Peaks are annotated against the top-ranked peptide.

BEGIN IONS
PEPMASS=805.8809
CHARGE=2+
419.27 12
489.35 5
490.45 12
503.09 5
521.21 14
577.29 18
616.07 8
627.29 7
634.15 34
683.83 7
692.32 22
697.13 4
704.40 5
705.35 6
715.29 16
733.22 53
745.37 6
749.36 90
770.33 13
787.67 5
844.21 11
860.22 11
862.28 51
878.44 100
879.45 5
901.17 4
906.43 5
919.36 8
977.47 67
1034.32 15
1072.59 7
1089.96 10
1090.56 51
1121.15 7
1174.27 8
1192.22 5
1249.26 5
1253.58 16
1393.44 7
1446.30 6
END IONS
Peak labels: {"878.44": "y10", "749.36": "y9", "977.47": "y11", "733.22": "b6", "862.28": "b7", "1090.56": "y12", "634.15": "b5", "692.32": "y8", "577.29": "y7", "715.29": "b6-18", "1253.58": "y13", "1034.32": "b9", "521.21": "b4", "419.27": "y5", "490.45": "y6", "844.21": "b7-18", "860.22": "y10-18", "919.36": "b8", "616.07": "b5-18", "683.83": "y14^2+", "1393.44": "b14", "627.29": "y13^2+", "1072.59": "y12-18", "705.35": "a6", "503.09": "b4-18", "489.35": "y11^2+", "879.45": "y10 M+1"}
Leading candidate: N(deam)ELYLVEGDSAGGSAK, probability 99%
Modifications: deamidation on N1; Chemical formula: C68H107N17O28; Calculated mass: 1609.7471 Da; Matched intensity: 89%; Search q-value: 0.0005; Species: Bacillus subtilis; Neutral mass: 1609.747 Da; Order not fixed by the main ion series: N1-E2, G12-S14, A15-K16

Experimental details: Sample from Bacillus subtilis subsp. subtilis str. 168. Sample details: strain: 168; material: cells; medium: LB; extract: anti-FLAG affinity pull-down, in-gel tryptic digest. The protease here was trypsin. The instrument in this experiment was Q Exactive Plus. Fragment tolerance: 0.5 m/z.